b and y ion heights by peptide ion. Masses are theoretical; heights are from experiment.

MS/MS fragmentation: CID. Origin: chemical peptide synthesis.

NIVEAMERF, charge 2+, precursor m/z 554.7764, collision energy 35
<pre>
(166.086) 10 = y1
(228.134) 23 = b2
(322.187) 5 = y2
(327.157) 19 = y5^2+
(327.203) 19 = b3
(441.213) 6 = y7^2+
(451.230) 10 = y3
(456.245) 10 = b4
(472.237) 100 = b8^2+
(497.755) 29 = y8^2+
(527.282) 17 = b5
(582.270) 14 = y4
(653.308) 20 = y5
(658.323) 6 = b6
(782.350) 36 = y6
(787.365) 3 = b7
(881.419) 76 = y7
(943.467) 27 = b8
(994.503) 1 = y8
</pre>

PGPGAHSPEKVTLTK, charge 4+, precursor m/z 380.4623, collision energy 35
<pre>
(147.113) 9 = y1
(155.081) 26 = b2
(181.126) 1 = y3^2+
(230.490) 3 = y6^3+
(231.650) 6 = y4^2+
(248.160) 10 = y2
(252.134) 3 = b3
(259.130) 35 = b6^2+
(281.184) 25 = y5^2+
(302.646) 42 = b7^2+
(305.855) 7 = y8^3+
(309.156) 6 = b4
(320.163) 5 = b10^3+
(334.866) 17 = y9^3+
(345.231) 15 = y6^2+
(351.172) 5 = b8^2+
(353.186) 40 = b11^3+
(361.245) 32 = y3
(380.193) 1 = b5
(380.552) 1 = y10^3+
(404.231) 3 = y11^3+
(409.753) 4 = y7^2+
(415.693) 22 = b9^2+
(423.238) 7 = y12^3+
(424.563) 7 = b13^3+
(455.589) 90 = y13^3+
(458.245) 100 = b14^3+
(458.279) 100 = y8^2+
(462.292) 66 = y4
(474.596) 71 = y14^3+
(479.741) 42 = b10^2+
(501.795) 72 = y9^2+
(517.252) 9 = b6
(529.275) 5 = b11^2+
(561.361) 25 = y5
(570.325) 6 = y10^2+
(604.284) 5 = b7
(605.843) 3 = y11^2+
(634.354) 13 = y12^2+
(636.341) 2 = b13^2+
(689.456) 4 = y6
(701.337) 1 = b8
(818.498) 1 = y7
(830.379) 4 = b9
(915.551) 1 = y8
(958.474) 1 = b10
(1002.583) 1 = y9
</pre>

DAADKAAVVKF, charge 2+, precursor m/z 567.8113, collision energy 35
<pre>
(166.086) 3 = y1
(187.071) 4 = b2
(251.119) 1 = b5^2+
(258.108) 3 = b3
(282.181) 1 = y5^2+
(294.181) 28 = y2
(322.156) 2 = b7^2+
(371.690) 2 = b8^2+
(373.135) 11 = b4
(381.747) 2 = y7^2+
(393.250) 16 = y3
(421.224) 2 = b9^2+
(439.261) 4 = y8^2+
(474.779) 16 = y9^2+
(485.272) 18 = b10^2+
(492.318) 7 = y4
(501.230) 8 = b5
(510.298) 36 = y10^2+
(572.267) 3 = b6
(634.392) 11 = y6
(643.305) 12 = b7
(742.373) 38 = b8
(762.487) 13 = y7
(841.441) 100 = b9
(877.514) 6 = y8
(948.551) 4 = y9
(969.536) 7 = b10
(1019.588) 1 = y10
</pre>

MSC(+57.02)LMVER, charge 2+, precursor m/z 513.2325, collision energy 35
<pre>
(175.119) 8 = y1
(219.080) 24 = b2
(304.162) 30 = y2
(379.110) 28 = b3
(403.230) 60 = y3
(404.196) 72 = y6^2+
(447.712) 24 = y7^2+
(492.194) 31 = b4
(534.270) 97 = y4
(623.235) 23 = b5
(647.354) 78 = y5
(722.303) 15 = b6
(807.385) 100 = y6
(851.346) 10 = b7
(894.417) 72 = y7
</pre>

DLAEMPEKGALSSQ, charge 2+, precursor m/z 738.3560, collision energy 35
<pre>
(229.118) 3 = b2
(234.108) 10 = y2
(300.155) 6 = b3
(321.140) 16 = y3
(429.198) 18 = b4
(434.225) 10 = y4
(458.740) 5 = y9^2+
(486.229) 2 = b9^2+
(505.262) 2 = y5
(524.261) 3 = y10^2+
(560.238) 41 = b5
(562.283) 5 = y6
(578.289) 3 = b11^2+
(588.782) 4 = y11^2+
(621.805) 10 = b12^2+
(624.300) 12 = y12^2+
(665.321) 58 = b13^2+
(690.378) 5 = y7
(786.334) 3 = b7
(819.421) 3 = y8
(914.429) 6 = b8
(916.473) 100 = y9
(971.450) 4 = b9
(1042.487) 23 = b10
(1047.514) 29 = y10
(1155.571) 69 = b11
(1176.557) 5 = y11
(1242.604) 34 = b12
(1247.594) 2 = y12
(1329.635) 45 = b13
</pre>

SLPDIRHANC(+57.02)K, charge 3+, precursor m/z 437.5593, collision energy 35
<pre>
(147.113) 1 = y1
(154.075) 1 = y2^2+
(201.123) 7 = b2
(211.097) 1 = y3^2+
(298.176) 1 = b3
(307.143) 1 = y2
(315.145) 1 = y5^2+
(341.698) 1 = b6^2+
(393.195) 1 = y6^2+
(410.227) 1 = b7^2+
(413.203) 1 = b4
(421.186) 1 = y3
(449.737) 4 = y7^2+
(507.251) 1 = y8^2+
(526.287) 1 = b5
(555.777) 100 = y9^2+
(582.783) 1 = b10^2+
(612.319) 1 = y10^2+
(629.282) 1 = y5
(785.384) 1 = y6
(890.484) 1 = b8
(898.468) 1 = y7
</pre>

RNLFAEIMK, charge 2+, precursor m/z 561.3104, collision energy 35
<pre>
(266.156) 1 = b4^2+
(271.151) 1 = b2
(278.153) 29 = y2
(296.162) 1 = y5^2+
(301.674) 1 = b5^2+
(366.195) 3 = b6^2+
(384.235) 3 = b3
(391.237) 23 = y3
(422.737) 3 = b7^2+
(483.260) 2 = y8^2+
(488.258) 1 = b8^2+
(520.280) 6 = y4
(531.304) 12 = b4
(591.317) 4 = y5
(602.341) 12 = b5
(731.383) 100 = b6
(738.385) 3 = y6
(844.468) 99 = b7
(851.470) 2 = y7
(965.512) 5 = y8
(975.508) 73 = b8
</pre>

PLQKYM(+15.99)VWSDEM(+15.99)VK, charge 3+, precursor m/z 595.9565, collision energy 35
<pre>
(197.112) 1 = y3^2+
(211.144) 14 = b2
(234.152) 1 = b4^2+
(246.181) 4 = y2
(319.147) 1 = y5^2+
(339.203) 12 = b3
(389.202) 5 = b6^2+
(393.217) 7 = y3
(438.736) 10 = b7^2+
(455.702) 11 = y7^2+
(467.298) 6 = b4
(505.237) 7 = y8^2+
(522.259) 16 = y4
(531.776) 36 = b8^2+
(630.361) 3 = b5
(632.805) 14 = b10^2+
(637.286) 16 = y5
(660.286) 9 = y10^2+
(697.326) 3 = b11^2+
(724.318) 85 = y6
(724.333) 85 = y11^2+
(770.844) 14 = b12^2+
(777.396) 18 = b6
(788.363) 100 = y12^2+
(820.378) 6 = b13^2+
(844.905) 45 = y13^2+
(876.465) 16 = b7
(910.398) 34 = y7
(1009.466) 7 = y8
(1062.544) 3 = b8
(1156.501) 1 = y9
(1319.565) 1 = y10
</pre>

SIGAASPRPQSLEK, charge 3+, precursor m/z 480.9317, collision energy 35
<pre>
(147.113) 1 = y1
(195.123) 1 = y3^2+
(201.123) 100 = b2
(258.145) 9 = b3
(276.155) 1 = y2
(329.182) 12 = b4
(351.195) 1 = y6^2+
(370.706) 1 = b8^2+
(389.239) 1 = y3
(400.219) 6 = b5
(419.233) 3 = b9^2+
(429.246) 1 = y7^2+
(483.262) 1 = b10^2+
(487.251) 2 = b6
(521.288) 34 = y9^2+
(556.807) 57 = y10^2+
(583.320) 1 = b12^2+
(592.325) 21 = y11^2+
(604.330) 1 = y5
(620.836) 15 = y12^2+
(647.841) 2 = b13^2+
(677.378) 3 = y13^2+
(701.383) 3 = y6
(740.405) 1 = b8
(837.458) 1 = b9
(857.484) 1 = y7
(965.516) 1 = b10
(1112.606) 1 = y10
</pre>